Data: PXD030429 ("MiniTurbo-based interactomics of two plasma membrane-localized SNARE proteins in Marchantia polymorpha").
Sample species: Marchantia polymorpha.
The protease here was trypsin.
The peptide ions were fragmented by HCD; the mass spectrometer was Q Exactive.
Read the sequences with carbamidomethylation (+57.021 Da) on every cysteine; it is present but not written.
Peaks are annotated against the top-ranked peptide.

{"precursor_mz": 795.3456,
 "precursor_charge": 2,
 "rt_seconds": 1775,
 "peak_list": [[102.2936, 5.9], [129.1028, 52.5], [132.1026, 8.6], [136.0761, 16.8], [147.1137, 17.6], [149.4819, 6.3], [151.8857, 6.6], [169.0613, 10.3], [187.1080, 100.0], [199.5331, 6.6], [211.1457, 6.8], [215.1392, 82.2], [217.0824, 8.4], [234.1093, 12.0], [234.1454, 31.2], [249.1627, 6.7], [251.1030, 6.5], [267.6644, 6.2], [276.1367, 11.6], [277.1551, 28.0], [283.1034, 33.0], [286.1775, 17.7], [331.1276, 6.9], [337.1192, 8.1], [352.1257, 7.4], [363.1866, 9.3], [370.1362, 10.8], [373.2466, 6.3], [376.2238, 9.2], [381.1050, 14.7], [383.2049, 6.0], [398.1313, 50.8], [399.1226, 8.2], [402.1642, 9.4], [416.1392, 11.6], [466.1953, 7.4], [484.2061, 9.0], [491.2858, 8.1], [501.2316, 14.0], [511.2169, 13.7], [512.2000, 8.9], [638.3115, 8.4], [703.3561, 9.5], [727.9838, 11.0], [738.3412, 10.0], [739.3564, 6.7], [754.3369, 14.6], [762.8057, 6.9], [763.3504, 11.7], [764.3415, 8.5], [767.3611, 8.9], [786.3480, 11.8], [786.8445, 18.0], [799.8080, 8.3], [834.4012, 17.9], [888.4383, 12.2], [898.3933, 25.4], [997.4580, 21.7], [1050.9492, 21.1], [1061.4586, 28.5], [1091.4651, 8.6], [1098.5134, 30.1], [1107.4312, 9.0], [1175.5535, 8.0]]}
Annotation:
129.1028: y1-H2O
398.1313: b4-H2O
283.1034: b3-H2O
234.1454: y2
1061.4586: y8
898.3933: y7
997.4580: y8-CH4SO
786.8445: p-NH3(2+)
834.4012: y7-CH4SO
147.1137: y1
136.0761: imm. Y
511.2169: b5-H2O
786.3480: p-H2O(2+)
416.1392: b4
169.0613: b2-H2O
703.3561: y6-CH4SO
363.1866: y3
512.2000: b5-NH3
767.3611: y6
638.3115: y5
399.1226: b4-NH3
491.2858: y4
Assignment: EGNDLYMEM(ox)KESK (near certain, 98%)
Modifications: oxidation on M9
Molecular formula: C65H104N16O26S2
Calculated mass: 1588.6749 Da
Backbone bonds with an ion: 9 of 12
Source protein: ATP synthase subunit beta, chloroplastic (atpB, P06284)
Location: 206-218
Taxon: Marchantia polymorpha
Observed mass: 1588.677 Da